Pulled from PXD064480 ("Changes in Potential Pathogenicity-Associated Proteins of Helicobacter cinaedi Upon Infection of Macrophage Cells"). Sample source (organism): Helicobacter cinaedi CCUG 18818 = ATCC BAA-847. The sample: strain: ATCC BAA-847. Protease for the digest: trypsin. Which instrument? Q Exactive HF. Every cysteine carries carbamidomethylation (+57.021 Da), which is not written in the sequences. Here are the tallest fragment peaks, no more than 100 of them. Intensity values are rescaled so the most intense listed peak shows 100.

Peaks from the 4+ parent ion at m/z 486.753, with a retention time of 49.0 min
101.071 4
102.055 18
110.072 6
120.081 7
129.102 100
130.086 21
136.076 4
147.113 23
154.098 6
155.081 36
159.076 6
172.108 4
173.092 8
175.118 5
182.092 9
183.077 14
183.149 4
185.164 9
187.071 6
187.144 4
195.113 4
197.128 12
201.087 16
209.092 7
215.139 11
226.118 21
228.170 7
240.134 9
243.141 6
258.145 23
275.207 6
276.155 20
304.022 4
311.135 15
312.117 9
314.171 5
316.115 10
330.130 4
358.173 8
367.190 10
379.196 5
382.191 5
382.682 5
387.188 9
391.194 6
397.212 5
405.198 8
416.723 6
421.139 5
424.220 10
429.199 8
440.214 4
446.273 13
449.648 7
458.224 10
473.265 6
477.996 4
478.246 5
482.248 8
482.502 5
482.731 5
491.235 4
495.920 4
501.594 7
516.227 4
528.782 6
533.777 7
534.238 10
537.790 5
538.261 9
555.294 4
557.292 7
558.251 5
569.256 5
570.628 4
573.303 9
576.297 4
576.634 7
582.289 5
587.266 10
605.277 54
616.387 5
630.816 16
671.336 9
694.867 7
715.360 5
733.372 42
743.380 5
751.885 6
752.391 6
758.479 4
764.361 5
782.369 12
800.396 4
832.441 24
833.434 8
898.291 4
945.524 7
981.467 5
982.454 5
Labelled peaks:
147.113 y1
276.155 y2
405.198 y3
534.238 y4
605.277 y5
733.372 y6
367.190 y6^2
832.441 y7
416.723 y7^2
945.524 y8
473.265 y8^2
537.790 y9^2
573.303 y10^2
630.816 y11^2
694.867 y12^2
751.885 y13^2
501.594 y13^3
129.102 y1-H2O
130.086 y1-NH3
258.145 y2-H2O
387.188 y3-H2O
516.227 y4-H2O
587.266 y5-H2O
715.360 y6-H2O
528.782 y9-H2O^2
743.380 y13-NH3^2
182.092 b2-H2O
183.077 b2-NH3
311.135 b3-H2O
312.117 b3-NH3
424.220 b4-H2O
538.261 b5-H2O
782.369 b7-NH3
391.194 b7-H2O^2
981.467 b9-H2O
982.454 b9-NH3
491.235 b9-H2O^2
101.071 a1
172.108 a2
482.248 precursor-H2O^4
159.076 int DA-CO
173.092 int AE-CO
187.071 int DA
201.087 int AE
228.170 int VK
314.171 int AEI
316.115 int DAE
330.130 int AEE
358.173 int NKD
429.199 int DAEI
458.224 int KAEE
102.055 imm. E
482.502 precursor-H2O^4 13C
752.391 y13^2 13C
Top candidate: QAEINKDAEIVKAEEEK, probability 99%
Chemical formula: C82H138N22O32
Share of listed intensity explained: 68%
Bonds covered: 13 of 16
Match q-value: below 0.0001
Order not fixed by the main ion series: Q1-I4